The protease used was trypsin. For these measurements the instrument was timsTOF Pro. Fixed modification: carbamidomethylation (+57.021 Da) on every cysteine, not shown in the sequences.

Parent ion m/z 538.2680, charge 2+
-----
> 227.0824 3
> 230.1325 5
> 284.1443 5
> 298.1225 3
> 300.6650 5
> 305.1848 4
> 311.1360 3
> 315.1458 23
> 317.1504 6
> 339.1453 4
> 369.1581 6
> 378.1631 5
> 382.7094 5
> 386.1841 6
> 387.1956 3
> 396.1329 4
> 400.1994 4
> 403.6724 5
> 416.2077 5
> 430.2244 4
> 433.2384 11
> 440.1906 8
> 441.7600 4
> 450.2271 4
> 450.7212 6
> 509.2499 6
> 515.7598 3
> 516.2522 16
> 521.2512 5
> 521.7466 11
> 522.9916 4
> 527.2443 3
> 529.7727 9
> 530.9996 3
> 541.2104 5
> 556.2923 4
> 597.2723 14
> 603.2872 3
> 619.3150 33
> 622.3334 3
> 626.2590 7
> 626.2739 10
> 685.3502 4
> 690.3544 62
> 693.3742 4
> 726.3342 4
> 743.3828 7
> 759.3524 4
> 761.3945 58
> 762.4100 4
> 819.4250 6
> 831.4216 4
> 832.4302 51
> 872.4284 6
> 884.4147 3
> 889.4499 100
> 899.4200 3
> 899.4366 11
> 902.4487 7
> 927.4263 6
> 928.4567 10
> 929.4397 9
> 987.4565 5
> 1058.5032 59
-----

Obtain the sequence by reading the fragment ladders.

The precursor at m/z 538.2680 with charge 2+ has a neutral mass of 1074.521 Da.

Reading the y ions from the C-terminus, with water plus a proton (19.018) as the start:
y(n) 305.1848: +286.1670 = an unread stretch
y(n) 433.2384: +128.0536 = Q
y(n) 619.3150: +186.0766 = W
y(n) 690.3544: +71.0394 = A
y(n) 761.3945: +71.0401 = A
y(n) 832.4302: +71.0357 = A
y(n) 889.4499: +57.0197 = G
How far from the last y ion to MH+? 186.08 = W

b-ion ladder, read starting at the N-terminus, from a single proton (1.007):
b(n) 315.1458: +314.1385 = a mass that would fit Q + W
b(n) 386.1841: +71.0383 = A
b(n) 929.4397: +543.2556 = an unread stretch
From the last b ion to the whole peptide (MH+, less water): 128.08 = K

b 929.4397 plus y 305.1848 differs from the neutral mass plus two protons by 158.09 = a mass that would fit A + S, or G + T

Putting the steps together: WGAAAWQ{158.09}K. This is not a full sequence.

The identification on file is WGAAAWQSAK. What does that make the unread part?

Gap 158.09 -> SA (158.069)
Peptide mass: 1074.525 Da (calculated).

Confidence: secure
Fragment annotation:
- y3, 305.18
- b3, 315.15
- b4, 386.18
- int(AAAW), 400.20
- y4-NH3, 416.21
- y4, 433.24
- y5, 619.32
- y6, 690.35
- y7-H2O, 743.38
- y7, 761.39
- y8, 832.43
- y9-NH3, 872.43
- y9, 889.45
- b9, 929.44